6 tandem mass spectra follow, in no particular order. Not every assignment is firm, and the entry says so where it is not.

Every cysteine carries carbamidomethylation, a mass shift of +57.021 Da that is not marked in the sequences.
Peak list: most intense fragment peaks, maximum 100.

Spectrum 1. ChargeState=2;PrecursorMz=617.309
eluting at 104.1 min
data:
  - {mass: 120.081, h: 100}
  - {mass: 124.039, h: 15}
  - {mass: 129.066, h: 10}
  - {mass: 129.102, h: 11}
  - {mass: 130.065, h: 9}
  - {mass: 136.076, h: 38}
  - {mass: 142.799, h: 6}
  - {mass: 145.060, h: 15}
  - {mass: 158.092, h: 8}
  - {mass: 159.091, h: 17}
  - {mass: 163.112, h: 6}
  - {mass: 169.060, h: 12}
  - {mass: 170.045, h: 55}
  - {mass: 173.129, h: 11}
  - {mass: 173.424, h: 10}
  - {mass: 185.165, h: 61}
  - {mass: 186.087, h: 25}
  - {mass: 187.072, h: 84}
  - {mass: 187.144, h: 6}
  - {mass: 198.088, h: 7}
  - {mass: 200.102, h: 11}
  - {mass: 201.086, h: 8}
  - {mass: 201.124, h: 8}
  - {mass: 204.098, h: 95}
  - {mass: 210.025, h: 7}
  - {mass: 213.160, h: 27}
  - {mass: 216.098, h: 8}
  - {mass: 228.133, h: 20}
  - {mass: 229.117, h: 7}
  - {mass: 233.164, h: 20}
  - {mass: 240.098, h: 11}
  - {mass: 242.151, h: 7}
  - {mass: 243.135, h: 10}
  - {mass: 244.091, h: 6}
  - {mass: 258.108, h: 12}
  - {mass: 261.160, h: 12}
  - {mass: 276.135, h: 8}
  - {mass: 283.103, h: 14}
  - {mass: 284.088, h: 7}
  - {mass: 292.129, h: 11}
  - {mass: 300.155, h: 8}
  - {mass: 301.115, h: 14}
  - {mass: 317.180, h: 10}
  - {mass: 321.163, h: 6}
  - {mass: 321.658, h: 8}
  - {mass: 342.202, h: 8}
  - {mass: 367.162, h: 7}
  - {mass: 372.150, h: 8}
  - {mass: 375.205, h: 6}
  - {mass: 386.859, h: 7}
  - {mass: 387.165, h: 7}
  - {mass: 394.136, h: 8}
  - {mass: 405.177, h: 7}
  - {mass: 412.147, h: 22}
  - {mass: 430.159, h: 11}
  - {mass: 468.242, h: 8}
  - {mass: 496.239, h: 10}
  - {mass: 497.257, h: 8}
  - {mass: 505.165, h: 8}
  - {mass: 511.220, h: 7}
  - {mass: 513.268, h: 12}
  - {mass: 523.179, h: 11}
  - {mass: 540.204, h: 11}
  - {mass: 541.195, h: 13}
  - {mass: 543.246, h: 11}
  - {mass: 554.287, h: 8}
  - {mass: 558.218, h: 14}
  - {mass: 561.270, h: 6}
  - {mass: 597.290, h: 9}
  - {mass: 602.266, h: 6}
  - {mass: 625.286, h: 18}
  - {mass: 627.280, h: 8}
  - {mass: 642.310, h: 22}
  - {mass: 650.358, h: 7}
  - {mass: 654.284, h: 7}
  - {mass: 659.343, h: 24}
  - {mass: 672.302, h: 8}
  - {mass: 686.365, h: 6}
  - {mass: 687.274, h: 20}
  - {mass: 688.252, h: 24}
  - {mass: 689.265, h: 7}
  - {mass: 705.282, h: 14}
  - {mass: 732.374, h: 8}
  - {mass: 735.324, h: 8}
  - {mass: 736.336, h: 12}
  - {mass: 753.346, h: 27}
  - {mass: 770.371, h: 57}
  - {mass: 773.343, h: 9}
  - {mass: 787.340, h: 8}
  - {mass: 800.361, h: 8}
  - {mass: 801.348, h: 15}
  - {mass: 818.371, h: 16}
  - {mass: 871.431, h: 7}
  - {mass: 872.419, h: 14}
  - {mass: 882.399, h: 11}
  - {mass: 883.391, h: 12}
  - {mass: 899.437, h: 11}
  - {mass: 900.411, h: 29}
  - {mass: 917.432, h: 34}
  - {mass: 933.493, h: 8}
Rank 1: VLEGNEQFINA (0.99)
Modifications: none
Molecular formula: C54H84N14O19
Observed mass: 1232.603 Da
Cleavage: one end was not made by the enzyme
Peaks accounted for:
120.081	immonium F
185.165	a2
186.087	y2-H2O
187.072	y2-NH3
204.098	y2
213.160	b2
216.098	NE-CO internal
228.133	IN internal
233.164	FI-CO internal
240.098	EQ-H2O internal
243.135	LE internal
244.091	NE internal
258.108	EQ internal
261.160	FI internal
276.135	QF internal
283.103	EGN-H2O internal
300.155	y3-NH3
301.115	EGN internal
317.180	y3
342.202	b3
372.150	NEQ internal
375.205	FIN internal
387.165	EQF-H2O internal
405.177	EQF internal
430.159	EGNE internal
496.239	b5-NH3
513.268	b5
625.286	b6-NH3
642.310	b6
753.346	b7-NH3
770.371	b7
818.371	y7-NH3
900.411	b8-NH3
917.432	b8

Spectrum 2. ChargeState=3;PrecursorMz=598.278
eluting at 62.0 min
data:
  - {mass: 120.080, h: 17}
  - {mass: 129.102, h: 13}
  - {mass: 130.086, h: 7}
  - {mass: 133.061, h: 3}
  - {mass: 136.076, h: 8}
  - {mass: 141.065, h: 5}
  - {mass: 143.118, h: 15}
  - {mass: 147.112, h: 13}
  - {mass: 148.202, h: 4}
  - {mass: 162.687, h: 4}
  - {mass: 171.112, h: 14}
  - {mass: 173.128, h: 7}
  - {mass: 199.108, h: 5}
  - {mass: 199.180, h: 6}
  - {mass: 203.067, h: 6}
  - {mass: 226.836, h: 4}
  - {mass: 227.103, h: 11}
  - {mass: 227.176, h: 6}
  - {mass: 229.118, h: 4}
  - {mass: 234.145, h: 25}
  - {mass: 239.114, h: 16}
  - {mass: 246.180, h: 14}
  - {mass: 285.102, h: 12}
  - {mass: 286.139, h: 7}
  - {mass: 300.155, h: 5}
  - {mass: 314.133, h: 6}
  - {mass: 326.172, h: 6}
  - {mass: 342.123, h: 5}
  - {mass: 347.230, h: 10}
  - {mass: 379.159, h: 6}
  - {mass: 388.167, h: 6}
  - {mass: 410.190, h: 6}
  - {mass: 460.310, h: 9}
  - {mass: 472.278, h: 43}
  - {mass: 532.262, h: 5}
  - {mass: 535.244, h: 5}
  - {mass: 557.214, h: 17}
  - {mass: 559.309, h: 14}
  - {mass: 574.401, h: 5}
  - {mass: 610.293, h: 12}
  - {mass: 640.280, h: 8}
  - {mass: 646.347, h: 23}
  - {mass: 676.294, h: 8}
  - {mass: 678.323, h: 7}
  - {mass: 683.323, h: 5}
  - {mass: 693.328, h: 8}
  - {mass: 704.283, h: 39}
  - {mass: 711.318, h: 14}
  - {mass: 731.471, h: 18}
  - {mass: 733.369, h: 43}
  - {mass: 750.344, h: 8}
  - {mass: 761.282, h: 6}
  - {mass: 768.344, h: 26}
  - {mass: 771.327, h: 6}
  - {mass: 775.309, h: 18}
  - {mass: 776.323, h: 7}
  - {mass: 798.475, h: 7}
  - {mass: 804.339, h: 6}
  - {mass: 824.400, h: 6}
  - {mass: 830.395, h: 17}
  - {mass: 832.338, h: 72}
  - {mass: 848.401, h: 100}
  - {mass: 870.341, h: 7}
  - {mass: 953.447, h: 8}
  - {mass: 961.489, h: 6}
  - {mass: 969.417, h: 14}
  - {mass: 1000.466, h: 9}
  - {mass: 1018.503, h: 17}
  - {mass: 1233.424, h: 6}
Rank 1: M(+15.99)HGGTGFAGIDSSSPEVK (0.95)
Modifications: oxidation on M1
Molecular formula: C75H117N21O28S
Protein's organism: Homo sapiens
Observed mass: 1791.812 Da
Cleavage: one end was not made by the enzyme
Peaks accounted for:
120.080	immonium F
129.102	y1-H2O
130.086	y1-NH3
143.118	GI-CO internal
147.112	y1
171.112	GI internal
199.108	PE-CO internal
203.067	DS internal
227.103	PE internal
229.118	ID internal
246.180	y2
285.102	b2
286.139	GID internal
314.133	a3
326.172	PEV internal
342.123	b3
379.159	b8-H2O²⁺
388.167	b8²⁺
472.278	y4
557.214	b6
559.309	y5
610.293	y12-NH3²⁺
640.280	b7-CH4SO
646.347	y6
704.283	b7
711.318	b8-CH4SO
733.369	y7
768.344	b9-CH4SO
775.309	b8
830.395	y8-H2O
832.338	b9
848.401	y8
961.489	y9
1018.503	y10

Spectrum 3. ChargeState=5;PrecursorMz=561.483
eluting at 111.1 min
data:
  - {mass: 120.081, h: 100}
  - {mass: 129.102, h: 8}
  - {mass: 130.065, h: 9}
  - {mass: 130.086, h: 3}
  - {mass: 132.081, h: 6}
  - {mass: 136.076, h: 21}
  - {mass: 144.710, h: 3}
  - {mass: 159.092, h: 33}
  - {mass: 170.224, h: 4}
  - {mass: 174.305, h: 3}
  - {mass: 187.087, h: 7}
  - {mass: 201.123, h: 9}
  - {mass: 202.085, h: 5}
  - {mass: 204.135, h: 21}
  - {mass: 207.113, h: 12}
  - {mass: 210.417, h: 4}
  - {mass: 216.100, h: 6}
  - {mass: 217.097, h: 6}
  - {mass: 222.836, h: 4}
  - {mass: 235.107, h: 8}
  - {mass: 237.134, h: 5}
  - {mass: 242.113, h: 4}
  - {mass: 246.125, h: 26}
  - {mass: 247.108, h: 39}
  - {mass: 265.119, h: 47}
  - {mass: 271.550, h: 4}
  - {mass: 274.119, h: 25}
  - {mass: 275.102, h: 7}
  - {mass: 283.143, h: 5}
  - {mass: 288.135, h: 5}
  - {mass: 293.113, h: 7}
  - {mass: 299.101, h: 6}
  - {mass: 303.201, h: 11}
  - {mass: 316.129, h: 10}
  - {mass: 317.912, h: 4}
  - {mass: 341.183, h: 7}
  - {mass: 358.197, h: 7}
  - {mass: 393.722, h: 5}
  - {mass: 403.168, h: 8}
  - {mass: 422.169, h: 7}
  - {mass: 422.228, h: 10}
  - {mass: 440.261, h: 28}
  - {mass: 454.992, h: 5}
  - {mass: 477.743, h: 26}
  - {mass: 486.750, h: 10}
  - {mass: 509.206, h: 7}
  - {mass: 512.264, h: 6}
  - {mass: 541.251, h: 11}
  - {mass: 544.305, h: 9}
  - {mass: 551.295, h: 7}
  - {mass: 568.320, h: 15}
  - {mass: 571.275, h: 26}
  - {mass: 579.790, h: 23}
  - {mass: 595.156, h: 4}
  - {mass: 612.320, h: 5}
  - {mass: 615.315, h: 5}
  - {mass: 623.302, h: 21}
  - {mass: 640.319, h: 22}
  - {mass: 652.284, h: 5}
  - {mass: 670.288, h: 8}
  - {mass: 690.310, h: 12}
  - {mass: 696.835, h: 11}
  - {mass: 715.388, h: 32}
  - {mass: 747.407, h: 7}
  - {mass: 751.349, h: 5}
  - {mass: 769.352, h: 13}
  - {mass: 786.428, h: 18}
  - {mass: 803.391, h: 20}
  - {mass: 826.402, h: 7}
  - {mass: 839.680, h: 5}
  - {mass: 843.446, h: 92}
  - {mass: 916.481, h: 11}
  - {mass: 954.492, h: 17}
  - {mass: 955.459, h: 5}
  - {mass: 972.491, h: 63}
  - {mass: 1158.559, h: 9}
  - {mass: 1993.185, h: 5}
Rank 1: unknown
Observed mass: 2802.379 Da

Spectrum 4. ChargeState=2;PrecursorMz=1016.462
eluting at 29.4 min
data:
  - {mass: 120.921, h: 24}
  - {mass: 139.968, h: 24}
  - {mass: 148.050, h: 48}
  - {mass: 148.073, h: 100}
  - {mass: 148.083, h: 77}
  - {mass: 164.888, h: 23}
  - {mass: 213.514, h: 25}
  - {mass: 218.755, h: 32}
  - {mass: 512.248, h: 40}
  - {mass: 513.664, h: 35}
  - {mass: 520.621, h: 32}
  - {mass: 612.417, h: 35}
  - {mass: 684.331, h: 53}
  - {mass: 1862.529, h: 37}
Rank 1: FESRSGGYGGSRDYYSSR isolated at M+1 (0.60)
Observed mass: 2030.909 Da (M+1 peak)
Peaks accounted for:
512.248	y4

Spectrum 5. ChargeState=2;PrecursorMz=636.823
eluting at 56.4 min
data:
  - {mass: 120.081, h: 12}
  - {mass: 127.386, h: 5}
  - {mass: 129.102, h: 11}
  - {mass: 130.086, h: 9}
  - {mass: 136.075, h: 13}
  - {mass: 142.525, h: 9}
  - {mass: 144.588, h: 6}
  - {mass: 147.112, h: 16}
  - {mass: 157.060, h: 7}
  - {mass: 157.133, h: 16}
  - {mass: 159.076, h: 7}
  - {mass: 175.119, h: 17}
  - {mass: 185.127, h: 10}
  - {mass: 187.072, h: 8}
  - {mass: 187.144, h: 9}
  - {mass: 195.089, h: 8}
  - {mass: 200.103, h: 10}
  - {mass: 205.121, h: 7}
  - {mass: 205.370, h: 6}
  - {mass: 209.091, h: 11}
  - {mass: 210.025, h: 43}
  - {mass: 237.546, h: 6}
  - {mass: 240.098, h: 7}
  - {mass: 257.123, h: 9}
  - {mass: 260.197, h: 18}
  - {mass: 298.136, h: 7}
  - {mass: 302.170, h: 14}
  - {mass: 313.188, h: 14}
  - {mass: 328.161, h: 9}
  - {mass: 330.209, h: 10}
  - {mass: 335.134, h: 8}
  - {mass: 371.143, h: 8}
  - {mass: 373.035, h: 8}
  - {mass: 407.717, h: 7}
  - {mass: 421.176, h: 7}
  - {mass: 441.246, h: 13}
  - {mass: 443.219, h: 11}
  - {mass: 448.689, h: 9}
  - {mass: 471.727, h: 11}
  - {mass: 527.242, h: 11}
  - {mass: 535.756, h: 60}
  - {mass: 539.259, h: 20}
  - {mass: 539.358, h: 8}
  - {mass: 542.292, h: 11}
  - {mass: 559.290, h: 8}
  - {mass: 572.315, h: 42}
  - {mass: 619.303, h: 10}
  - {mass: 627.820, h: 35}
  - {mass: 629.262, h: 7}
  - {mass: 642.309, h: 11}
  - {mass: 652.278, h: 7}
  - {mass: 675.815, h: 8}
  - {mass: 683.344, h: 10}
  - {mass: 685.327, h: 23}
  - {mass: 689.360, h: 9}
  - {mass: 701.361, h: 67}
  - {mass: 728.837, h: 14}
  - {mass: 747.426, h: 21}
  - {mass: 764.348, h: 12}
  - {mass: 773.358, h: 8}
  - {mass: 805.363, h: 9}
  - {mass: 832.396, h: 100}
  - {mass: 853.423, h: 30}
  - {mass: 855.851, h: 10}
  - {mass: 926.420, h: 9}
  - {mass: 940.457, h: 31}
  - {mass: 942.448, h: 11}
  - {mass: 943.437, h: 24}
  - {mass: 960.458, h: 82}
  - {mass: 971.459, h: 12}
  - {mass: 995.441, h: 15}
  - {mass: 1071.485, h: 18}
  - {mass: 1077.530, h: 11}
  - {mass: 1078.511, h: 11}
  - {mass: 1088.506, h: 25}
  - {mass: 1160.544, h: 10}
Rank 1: LAQQMENRPSV (0.99)
Modifications: none
Molecular formula: C52H89N17O18S
Protein's organism: Homo sapiens
Observed mass: 1271.631 Da
Cleavage: one end was not made by the enzyme
Peaks accounted for:
157.133	a2
185.127	b2
200.103	AQ internal
205.121	y2
257.123	QQ internal
302.170	y3
313.188	b3
328.161	AQQ internal
441.246	b4
471.727	y8-H2O²⁺
535.756	y9-H2O²⁺
572.315	y5
627.820	parent-H2O²⁺
683.344	y6-H2O
701.361	y6
832.396	y7
942.448	y8-H2O
943.437	y8-NH3
960.458	y8
971.459	b8
1071.485	y9-NH3
1088.506	y9

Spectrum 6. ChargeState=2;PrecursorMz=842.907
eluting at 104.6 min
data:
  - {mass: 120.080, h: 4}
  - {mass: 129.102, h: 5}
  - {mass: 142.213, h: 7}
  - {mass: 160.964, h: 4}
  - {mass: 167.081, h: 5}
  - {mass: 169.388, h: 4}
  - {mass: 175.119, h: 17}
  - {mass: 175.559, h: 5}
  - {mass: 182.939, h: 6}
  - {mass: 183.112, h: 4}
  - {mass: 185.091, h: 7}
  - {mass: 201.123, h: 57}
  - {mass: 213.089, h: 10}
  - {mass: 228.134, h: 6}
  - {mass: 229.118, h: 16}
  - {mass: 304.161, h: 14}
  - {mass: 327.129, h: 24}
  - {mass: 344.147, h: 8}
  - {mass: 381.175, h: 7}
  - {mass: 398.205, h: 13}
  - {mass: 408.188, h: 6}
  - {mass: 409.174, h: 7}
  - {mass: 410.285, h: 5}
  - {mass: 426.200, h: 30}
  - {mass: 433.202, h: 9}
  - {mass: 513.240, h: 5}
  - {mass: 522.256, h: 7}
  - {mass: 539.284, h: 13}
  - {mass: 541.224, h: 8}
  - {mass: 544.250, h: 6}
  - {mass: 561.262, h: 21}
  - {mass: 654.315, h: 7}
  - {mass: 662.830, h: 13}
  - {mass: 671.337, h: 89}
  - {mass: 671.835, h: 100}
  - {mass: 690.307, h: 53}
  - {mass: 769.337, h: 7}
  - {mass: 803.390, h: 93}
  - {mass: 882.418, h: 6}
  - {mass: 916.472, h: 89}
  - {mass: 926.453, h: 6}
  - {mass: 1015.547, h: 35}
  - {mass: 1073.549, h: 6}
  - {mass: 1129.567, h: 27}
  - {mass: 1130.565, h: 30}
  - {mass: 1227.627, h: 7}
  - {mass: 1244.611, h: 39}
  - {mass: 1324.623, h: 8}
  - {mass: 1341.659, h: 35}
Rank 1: DLDPNN(+0.98)VIIEQEER (0.75); or DLDPN(+0.98)NVIIEQEER (0.25)
The site of the modification is ambiguous.
Protein's organism: Homo sapiens
Observed mass: 1683.799 Da
Peaks accounted for (top candidate):
175.119	y1
185.091	DP-CO internal
201.123	a2
213.089	DP internal
229.118	b2
304.161	y2
327.129	DPN internal
344.147	b3
426.200	PNN(+0.98)V internal
433.202	y3
539.284	PNN(+0.98)VI internal
561.262	y4
662.830	y11-NH3²⁺
671.337	y11²⁺
671.835	y11²⁺ 13C
690.307	y5
769.337	b7
803.390	y6
882.418	b8
916.472	y7
1015.547	y8
1130.565	y9
1244.611	y10
1341.659	y11

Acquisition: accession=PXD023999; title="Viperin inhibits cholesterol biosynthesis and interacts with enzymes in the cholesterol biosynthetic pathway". Organism of origin: Homo sapiens. The study asks how the antiviral protein viperin affects cholesterol biosynthesis and which proteins it binds. FLAG-tagged viperin or empty vector was expressed in HEK293T cells, and anti-FLAG immunoprecipitates were analysed by label-free proteomics in triplicate to define the viperin interactome. Protease for the digest: trypsin. Instrument: Orbitrap Fusion, HCD.